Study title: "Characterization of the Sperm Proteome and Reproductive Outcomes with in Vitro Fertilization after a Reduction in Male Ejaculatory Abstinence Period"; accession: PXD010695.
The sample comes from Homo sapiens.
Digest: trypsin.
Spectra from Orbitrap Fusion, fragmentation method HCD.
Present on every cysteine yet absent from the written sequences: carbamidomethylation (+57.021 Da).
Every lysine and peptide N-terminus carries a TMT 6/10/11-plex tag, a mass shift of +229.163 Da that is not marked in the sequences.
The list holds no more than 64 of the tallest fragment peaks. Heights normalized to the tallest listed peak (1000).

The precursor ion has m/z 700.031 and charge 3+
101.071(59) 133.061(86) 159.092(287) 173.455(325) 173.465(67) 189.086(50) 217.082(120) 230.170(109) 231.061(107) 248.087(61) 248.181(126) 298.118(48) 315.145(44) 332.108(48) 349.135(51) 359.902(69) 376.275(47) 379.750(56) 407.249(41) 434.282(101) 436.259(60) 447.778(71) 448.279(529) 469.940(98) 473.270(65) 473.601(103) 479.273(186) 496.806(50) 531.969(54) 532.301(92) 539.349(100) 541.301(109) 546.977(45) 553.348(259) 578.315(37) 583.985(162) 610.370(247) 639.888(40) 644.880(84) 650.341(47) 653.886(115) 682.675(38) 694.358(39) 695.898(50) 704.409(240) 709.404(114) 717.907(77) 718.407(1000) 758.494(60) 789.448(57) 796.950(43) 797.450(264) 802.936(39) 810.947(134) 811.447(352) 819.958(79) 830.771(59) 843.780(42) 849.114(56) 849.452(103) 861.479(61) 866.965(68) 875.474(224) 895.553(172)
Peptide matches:
1. GNKHPINSEWQTDN (secure)
Elemental formula: C85[13C]8H142N24[15N]2O29 | Calculated mass: 2097.0645 Da | Matched intensity: 57% | Cleavages seen: 11 of 13 | Taxon: Homo sapiens | Specificity: one end was not made by the enzyme
Ion assignments: 101.071 [immonium Q], 133.061 [y1+], 159.092 [immonium W], 189.086 [internal SE-CO], 217.082 [internal SE], 230.170 [whole tag], 231.061 [y2-NH3+], 248.087 [y2+], 315.145 [internal WQ], 332.108 [y3-NH3+], 349.135 [y3+], 379.750 [b3++], 448.279 [b4++], 496.806 [b5++], 553.348 [b6++], 610.370 [b7++], 644.880 [b8-H2O++], 653.886 [b8++], 694.358 [p-NH3+++], 709.404 [b9-H2O++], 718.407 [b9++], 758.494 [b3+], 802.936 [b10-NH3++], 811.447 [b10++], 866.965 [b11-NH3++], 875.474 [b11++], 895.553 [b4+]